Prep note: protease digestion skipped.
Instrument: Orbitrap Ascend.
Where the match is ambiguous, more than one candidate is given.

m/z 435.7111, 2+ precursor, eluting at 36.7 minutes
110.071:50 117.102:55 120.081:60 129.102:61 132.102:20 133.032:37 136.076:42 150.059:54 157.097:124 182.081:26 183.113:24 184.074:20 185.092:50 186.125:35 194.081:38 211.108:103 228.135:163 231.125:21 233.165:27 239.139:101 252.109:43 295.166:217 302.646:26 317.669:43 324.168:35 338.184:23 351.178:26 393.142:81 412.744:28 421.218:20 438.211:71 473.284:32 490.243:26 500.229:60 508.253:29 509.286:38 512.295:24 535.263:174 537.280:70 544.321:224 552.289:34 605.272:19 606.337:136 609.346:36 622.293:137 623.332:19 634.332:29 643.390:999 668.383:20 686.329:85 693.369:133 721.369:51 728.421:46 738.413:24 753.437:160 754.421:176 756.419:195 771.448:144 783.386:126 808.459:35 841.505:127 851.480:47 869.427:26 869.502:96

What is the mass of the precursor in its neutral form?
From (m/z − 1.00728) × 2 we get 869.408 Da.

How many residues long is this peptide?
Its length is 8 residues.

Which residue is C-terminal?
M, that is, methionine.

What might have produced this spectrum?
SPSVHNVM
Est. probability: 99%

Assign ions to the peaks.
imm(H) at 110.071, y1 at 150.059, a2 at 157.097, b2 at 185.092, b6-H2O 2+ at 302.646, b5-H2O at 490.243, y4 at 500.229, b5 at 508.253, b6-NH3 at 605.272, b6 at 622.293, y6 at 686.329, a7 at 693.369, b7 at 721.369, y7 at 783.386

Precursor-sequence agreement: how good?
Theoretical m/z 435.7105; mass error +1.3 ppm.

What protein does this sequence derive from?
Mucin-4 (MUC4, Q99102), residues 104 to 111.

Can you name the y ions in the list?
y1, y4, y6 and y7.

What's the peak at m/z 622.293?
Peak m/z 622.293 -> b6: the first 6 residues (SPSVHN), charge 1+.